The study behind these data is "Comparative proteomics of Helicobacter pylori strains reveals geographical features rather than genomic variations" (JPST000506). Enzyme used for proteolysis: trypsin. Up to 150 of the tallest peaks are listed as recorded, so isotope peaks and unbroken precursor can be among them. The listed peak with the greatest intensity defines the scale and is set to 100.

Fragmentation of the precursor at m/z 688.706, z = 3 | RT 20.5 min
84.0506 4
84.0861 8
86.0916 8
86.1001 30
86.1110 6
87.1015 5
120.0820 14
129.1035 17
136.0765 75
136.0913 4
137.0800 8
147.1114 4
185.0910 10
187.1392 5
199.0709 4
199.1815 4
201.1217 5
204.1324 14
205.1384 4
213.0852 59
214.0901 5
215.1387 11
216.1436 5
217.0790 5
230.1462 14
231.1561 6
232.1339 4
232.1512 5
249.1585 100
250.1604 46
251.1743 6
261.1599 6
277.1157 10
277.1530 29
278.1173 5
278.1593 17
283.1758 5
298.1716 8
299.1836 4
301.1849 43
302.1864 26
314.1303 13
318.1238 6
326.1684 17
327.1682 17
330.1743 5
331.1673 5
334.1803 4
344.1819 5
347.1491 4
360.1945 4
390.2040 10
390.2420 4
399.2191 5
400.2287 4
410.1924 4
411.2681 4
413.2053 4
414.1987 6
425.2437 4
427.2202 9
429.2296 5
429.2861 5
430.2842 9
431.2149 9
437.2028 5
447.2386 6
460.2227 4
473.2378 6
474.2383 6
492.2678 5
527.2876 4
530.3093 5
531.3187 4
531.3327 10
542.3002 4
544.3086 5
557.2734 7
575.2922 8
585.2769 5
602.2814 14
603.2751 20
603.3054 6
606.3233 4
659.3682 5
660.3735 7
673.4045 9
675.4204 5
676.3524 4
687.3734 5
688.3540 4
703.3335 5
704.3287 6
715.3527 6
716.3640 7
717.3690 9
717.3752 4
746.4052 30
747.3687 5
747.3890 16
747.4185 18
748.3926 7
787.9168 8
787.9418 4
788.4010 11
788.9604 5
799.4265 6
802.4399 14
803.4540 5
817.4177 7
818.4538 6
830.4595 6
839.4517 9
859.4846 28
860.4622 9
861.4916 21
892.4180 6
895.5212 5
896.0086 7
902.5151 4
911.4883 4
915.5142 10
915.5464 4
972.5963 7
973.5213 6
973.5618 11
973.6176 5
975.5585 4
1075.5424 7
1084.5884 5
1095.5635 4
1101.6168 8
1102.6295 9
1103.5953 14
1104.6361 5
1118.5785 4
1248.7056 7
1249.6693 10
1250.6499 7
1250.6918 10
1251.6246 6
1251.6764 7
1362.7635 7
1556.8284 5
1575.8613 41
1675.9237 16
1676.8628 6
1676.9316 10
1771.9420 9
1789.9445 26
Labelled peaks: y1 +K 147.11 | y2 +G 204.13 | y3 +P 301.18 | y4 +K 429.29 | y6 +ET 659.37 | y7 +S 746.41 | y8 +L 859.48 | y10 +EI 1101.62 | y11 +F 1248.71 | b2 +YI 277.15 | b3 +L 390.24 | y3-H2O 283.18 | y4-H2O 411.27 | y10-NH3 1084.59 | y10-H2O²⁺ 542.30 | y14-NH3 1556.83 | a2 249.16 | int(PDI) 326.17 | int(LTPD) 427.22 | int(LSET) 431.21 | int(PDIF) 473.24 | int(PDIFE) 602.28 | imm(F) 120.08 | imm(Y) 136.08 | imm(Y) iso1 137.08 | y10 iso1 1102.63
Leading candidate: YILTPDIFEILSETKPGK
Reliability: almost certain, 99%
Formula: C97H154N20O29; Theoretical neutral mass: 2063.1191 Da; Matched intensity: 30%; Bond coverage: 11 of 17; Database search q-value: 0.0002; Precursor neutral mass: 2063.096 Da; Stretches of unproven order: Y1-I2, T4-I7, E9-I10, E13-T14